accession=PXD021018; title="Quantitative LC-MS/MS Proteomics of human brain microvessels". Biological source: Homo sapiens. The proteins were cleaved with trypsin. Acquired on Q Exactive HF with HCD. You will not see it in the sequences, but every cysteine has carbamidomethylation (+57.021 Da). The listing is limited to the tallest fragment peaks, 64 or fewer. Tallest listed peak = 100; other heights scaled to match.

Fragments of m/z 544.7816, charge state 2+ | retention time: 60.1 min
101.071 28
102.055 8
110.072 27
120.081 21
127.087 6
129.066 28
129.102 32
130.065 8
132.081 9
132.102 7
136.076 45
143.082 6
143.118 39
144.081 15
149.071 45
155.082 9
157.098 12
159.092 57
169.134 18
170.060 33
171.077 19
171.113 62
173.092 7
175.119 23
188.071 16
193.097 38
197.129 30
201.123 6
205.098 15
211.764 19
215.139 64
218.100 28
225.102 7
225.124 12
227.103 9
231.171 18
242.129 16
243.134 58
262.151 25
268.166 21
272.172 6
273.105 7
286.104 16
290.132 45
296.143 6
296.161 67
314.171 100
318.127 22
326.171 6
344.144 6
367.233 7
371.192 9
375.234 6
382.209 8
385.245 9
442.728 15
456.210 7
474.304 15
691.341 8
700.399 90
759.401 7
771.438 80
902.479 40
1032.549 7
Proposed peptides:
#1 WMAPEVVTR, probability 99%
Mods: none | Precursor error: +0.2 ppm | Share of listed intensity explained: 26% | Peptide ends: one end was not made by the enzyme | Order not fixed by the main ion series: P4-E5, V7-T8
Ion assignments: 700.399 y6 | 771.438 y7 | 159.092 immonium W | 290.132 a2 | 902.479 y8 | 175.119 y1 | 318.127 b2 | 474.304 y4 | 102.055 immonium E | 326.171 int. PEV | 375.234 y3